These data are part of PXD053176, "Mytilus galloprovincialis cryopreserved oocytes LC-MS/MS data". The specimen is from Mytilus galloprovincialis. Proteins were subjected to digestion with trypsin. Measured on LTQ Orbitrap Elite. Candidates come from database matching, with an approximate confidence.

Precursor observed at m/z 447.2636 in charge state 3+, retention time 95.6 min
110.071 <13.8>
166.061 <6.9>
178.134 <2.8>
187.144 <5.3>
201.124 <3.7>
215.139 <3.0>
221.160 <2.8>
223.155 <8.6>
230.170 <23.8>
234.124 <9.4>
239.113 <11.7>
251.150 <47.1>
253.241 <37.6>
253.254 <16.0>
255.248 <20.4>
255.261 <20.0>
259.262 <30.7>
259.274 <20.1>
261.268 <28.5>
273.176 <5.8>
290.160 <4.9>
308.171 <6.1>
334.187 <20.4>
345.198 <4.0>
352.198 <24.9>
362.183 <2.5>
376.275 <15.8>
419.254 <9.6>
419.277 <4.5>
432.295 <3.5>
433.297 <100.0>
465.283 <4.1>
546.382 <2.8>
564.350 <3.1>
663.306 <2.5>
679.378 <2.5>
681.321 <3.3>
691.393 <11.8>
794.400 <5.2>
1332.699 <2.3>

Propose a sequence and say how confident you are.
LHTIVDDIGK(tmt)
Estimated confidence: very strong, 99%

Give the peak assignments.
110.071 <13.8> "Imm-H"
166.061 <6.9> "n/a"
178.134 <2.8> "n/a"
187.144 <5.3> "int. TI-CO"
201.124 <3.7> "n/a"
215.139 <3.0> "int. TI"
221.160 <2.8> "n/a"
223.155 <8.6> "a2"
230.170 <23.8> "intact tag"
234.124 <9.4> "n/a"
239.113 <11.7> "int. HT"
251.150 <47.1> "b2"
253.241 <37.6> "n/a"
253.254 <16.0> "n/a"
255.248 <20.4> "n/a"
255.261 <20.0> "n/a"
259.262 <30.7> "n/a"
259.274 <20.1> "n/a"
261.268 <28.5> "n/a"
273.176 <5.8> "n/a"
290.160 <4.9> "n/a"
308.171 <6.1> "n/a"
334.187 <20.4> "b3-H2O"
345.198 <4.0> "n/a"
352.198 <24.9> "b3"
362.183 <2.5> "n/a"
376.275 <15.8> "y1"
419.254 <9.6> "n/a"
419.277 <4.5> "n/a"
432.295 <3.5> "n/a"
433.297 <100.0> "y2"
465.283 <4.1> "b4"
546.382 <2.8> "y3"
564.350 <3.1> "b5"
663.306 <2.5> "n/a"
679.378 <2.5> "b6"
681.321 <3.3> "n/a"
691.393 <11.8> "n/a"
794.400 <5.2> "b7"
1332.699 <2.3> "n/a"

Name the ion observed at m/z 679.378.
Identity of m/z 679.378: b6 - the first 6 residues (LHTIVD), charge 1+.

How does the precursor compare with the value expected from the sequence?
Calc. m/z 447.2643, error -1.5 ppm.

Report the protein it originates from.
Large ribosomal subunit protein bL12m (MGAL_10B083196, A0A8B6DAJ6), residues 57 to 66.